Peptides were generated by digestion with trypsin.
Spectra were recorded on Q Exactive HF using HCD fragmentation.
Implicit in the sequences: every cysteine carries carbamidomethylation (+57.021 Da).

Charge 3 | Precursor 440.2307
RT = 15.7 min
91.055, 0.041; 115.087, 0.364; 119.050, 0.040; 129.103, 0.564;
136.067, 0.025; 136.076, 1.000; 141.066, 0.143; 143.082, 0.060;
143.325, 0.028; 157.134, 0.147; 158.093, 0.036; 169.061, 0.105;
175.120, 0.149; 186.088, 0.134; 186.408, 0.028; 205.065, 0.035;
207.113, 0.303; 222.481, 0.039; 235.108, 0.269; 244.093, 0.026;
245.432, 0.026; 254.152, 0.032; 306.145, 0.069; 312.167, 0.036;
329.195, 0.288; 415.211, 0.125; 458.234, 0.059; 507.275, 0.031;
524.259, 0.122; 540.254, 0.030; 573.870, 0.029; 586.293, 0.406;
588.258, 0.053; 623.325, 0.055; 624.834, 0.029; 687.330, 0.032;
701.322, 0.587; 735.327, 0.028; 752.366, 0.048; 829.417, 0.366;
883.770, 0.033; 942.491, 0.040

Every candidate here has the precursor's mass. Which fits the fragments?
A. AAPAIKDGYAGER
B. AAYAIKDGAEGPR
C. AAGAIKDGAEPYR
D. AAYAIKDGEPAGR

B, sequence AAYAIKDGAEGPR. Matched b and y ions: 2 for A, 12 for B, 2 for C and 9 for D.

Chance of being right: 99%
Annotation:
- a2, 115.087
- immonium Y, 136.076
- b2, 143.082
- y1-NH3, 158.093
- y1, 175.120
- int(AY-CO), 207.113
- int(AY), 235.108
- int(DGA), 244.093
- b3, 306.145
- y3-NH3, 312.167
- y3, 329.195
- y8++, 415.211
- y4, 458.234
- y10++, 507.275
- b11++, 524.259
- y6, 586.293
- y7, 701.322
- y8, 829.417
- y9, 942.491